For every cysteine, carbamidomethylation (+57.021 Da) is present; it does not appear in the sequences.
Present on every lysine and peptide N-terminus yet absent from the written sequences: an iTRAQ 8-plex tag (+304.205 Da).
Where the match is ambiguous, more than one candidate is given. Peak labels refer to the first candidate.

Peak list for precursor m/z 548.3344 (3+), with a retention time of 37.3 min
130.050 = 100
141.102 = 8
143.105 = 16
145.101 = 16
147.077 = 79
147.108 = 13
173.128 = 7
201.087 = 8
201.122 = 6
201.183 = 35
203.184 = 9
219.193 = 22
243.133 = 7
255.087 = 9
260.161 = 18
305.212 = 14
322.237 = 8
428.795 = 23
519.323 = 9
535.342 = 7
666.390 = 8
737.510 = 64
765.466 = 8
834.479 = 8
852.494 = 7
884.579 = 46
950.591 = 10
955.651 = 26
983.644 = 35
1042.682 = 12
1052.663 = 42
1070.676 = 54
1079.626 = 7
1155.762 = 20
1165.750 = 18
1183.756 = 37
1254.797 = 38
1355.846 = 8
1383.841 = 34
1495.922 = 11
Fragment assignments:
* 130.05 = y1-NH3
* 147.08 = y1
* 737.51 = b1
* 1070.68 = b4
* 884.58 = b2
* 1052.66 = b4-H2O
* 1254.80 = b6
* 1183.76 = b5
* 983.64 = b3
* 1383.84 = b7
* 955.65 = a3
* 1155.76 = a5
* 260.16 = y2
* 1165.75 = b5-H2O
* 305.21 = whole tag
* 1042.68 = a4
* 1355.85 = a7
* 201.09 = internal-AE
* 173.13 = internal-SL-CO
* 243.13 = y2-NH3
* 201.12 = internal-SL
Call: KFVSLAELQ, probability 0.99
Modifications: only the fixed ones
Mass error: -6.2 ppm
Source protein: Epoxide hydrolase 1 (Ephx1, Q9D379)
Observed mass: 1641.981 Da

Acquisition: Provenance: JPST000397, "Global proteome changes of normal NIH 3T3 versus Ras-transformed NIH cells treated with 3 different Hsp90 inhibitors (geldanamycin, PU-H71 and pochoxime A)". Taxonomy: Mus musculus. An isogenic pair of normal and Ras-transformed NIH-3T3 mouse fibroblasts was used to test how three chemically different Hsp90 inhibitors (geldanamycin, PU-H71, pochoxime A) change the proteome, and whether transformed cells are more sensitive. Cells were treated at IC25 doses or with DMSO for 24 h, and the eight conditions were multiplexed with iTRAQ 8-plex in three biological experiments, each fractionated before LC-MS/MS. The peptides result from digestion with trypsin. The instrument was TripleTOF 5600.